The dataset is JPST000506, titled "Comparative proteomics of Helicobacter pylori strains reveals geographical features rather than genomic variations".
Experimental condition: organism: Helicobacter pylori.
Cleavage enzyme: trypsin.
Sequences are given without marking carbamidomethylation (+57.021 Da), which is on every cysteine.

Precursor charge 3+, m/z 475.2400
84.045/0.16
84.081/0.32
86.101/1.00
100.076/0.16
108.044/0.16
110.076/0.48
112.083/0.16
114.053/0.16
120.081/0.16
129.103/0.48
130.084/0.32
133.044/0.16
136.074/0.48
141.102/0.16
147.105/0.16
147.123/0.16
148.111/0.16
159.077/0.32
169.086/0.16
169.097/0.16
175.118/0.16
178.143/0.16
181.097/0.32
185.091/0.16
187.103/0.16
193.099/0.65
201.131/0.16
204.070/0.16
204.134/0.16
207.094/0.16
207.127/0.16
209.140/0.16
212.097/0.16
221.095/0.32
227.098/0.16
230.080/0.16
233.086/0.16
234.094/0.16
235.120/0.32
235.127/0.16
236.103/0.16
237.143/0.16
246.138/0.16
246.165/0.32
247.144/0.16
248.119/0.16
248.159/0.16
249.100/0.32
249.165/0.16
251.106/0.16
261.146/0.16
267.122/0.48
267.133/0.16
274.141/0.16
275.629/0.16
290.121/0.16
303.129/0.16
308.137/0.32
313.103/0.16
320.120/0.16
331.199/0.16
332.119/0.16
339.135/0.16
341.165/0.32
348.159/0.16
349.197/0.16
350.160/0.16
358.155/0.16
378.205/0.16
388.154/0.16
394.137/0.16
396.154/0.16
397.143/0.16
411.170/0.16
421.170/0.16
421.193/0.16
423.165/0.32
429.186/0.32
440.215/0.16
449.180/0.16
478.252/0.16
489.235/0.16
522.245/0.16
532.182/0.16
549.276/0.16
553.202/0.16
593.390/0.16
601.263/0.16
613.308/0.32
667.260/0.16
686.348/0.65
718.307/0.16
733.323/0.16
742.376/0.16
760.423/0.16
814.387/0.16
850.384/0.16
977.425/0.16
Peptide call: IGYLYQHAETTK
Estimated confidence: fairly high, 90%
Mods: none; Theoretical neutral mass: 1422.7143 Da; Error: -11.3 ppm; Intensity explained: 18%; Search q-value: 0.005; Neutral mass: 1422.698 Da
Interpreted peaks: immonium E-H2O (84.05), immonium K-NH3 (84.08), y1-H2O+ (129.10), y1-NH3+ (130.08), immonium Y (136.07), y2+ (248.16), y3-H2O+ (331.20), y3+ (349.20), y4+ (478.25), y8++ (489.24), y5+ (549.28), y6+ (686.35), y7+ (814.39), y8+ (977.43)